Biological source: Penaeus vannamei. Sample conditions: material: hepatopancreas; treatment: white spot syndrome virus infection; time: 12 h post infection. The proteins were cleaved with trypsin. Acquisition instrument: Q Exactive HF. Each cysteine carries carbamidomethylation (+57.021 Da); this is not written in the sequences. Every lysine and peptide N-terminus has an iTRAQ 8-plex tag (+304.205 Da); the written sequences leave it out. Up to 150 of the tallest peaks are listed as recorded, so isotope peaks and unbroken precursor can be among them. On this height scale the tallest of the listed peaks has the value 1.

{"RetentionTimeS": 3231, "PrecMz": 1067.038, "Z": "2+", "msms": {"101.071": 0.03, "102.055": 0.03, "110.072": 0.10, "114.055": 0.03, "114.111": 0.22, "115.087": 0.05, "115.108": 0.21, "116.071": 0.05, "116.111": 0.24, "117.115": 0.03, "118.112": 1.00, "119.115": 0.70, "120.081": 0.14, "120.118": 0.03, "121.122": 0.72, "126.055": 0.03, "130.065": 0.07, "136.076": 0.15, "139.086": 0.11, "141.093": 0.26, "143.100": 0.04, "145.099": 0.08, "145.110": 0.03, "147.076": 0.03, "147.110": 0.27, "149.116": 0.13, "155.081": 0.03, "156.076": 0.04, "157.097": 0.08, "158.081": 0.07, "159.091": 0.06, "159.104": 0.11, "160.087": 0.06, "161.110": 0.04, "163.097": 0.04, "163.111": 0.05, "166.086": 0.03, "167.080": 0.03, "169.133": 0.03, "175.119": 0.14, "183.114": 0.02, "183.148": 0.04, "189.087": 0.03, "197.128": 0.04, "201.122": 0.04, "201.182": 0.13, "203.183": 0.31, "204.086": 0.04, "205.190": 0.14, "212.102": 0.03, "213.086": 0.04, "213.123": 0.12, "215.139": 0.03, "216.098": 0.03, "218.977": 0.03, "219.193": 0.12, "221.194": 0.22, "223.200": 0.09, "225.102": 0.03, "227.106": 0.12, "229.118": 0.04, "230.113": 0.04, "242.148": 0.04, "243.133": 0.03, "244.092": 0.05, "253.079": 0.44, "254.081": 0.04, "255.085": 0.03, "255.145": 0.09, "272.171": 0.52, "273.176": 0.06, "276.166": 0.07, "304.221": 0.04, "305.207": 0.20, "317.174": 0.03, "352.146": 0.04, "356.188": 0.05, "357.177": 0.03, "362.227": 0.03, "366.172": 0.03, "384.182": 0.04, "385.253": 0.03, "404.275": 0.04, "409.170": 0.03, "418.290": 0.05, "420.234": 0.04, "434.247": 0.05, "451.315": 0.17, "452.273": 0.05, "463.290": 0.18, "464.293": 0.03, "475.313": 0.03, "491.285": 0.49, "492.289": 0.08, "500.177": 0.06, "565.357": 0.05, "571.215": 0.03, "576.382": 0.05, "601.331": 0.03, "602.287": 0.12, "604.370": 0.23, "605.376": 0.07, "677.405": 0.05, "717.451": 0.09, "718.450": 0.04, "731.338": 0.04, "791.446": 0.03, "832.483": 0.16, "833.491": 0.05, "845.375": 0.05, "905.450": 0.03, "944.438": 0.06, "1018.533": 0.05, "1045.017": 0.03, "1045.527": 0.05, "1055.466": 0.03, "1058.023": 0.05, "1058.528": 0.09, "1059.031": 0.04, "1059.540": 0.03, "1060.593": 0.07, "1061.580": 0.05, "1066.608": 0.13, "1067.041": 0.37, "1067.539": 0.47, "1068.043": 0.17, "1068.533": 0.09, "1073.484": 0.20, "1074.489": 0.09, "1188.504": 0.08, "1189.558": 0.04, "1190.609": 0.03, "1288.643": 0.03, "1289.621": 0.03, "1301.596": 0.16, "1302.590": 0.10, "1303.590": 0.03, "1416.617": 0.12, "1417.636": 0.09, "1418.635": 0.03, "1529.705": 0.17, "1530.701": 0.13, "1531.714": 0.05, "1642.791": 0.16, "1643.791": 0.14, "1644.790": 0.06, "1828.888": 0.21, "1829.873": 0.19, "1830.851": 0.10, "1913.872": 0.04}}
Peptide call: WILDLDEVNESNEPR - 0.99
Bond coverage: 12 of 14
From protein: Sphingomyelin phosphodiesterase (C7M84_008784, A0A3R7PP68)
Position in protein: 364-378
Species: Penaeus vannamei
Measured neutral mass: 2132.061 Da
Termini: one end was not made by the enzyme
Order taken from the database: S11-E13
Annotation: 102.055: imm. E, 114.111: tag reporter, 115.108: tag reporter, 116.111: tag reporter, 117.115: tag reporter, 118.112: tag reporter, 119.115: tag reporter, 120.118: tag reporter, 121.122: tag reporter, 159.091: imm. W, 175.119: y1, 255.145: y2-NH3, 272.171: y2, 273.176: y2+i, 384.182: y3-NH3, 463.290: a1, 464.293: a1+i, 491.285: b1, 492.289: b1+i, 576.382: a2, 602.287: y5, 604.370: b2, 605.376: b2+i, 717.451: b3, 718.450: b3+i, 731.338: y6, 832.483: b4, 833.491: b4+i, 845.375: y7, 944.438: y8, 1055.466: y9-H2O, 1058.023: precursor-H2O^2, 1058.528: precursor-NH3^2, 1059.031: precursor-NH3^2+i, 1059.540: precursor-NH3^2+2i, 1060.593: b6, 1067.041: precursor^2, 1067.539: precursor^2+i, 1068.043: precursor^2+2i, 1073.484: y9, 1074.489: y9+i, 1188.504: y10, 1301.596: y11, 1302.590: y11+i, 1303.590: y11+2i, 1416.617: y12, 1529.705: y13, 1530.701: y13+i, 1531.714: y13+2i, 1642.791: y14, 1643.791: y14+i, 1644.790: y14+2i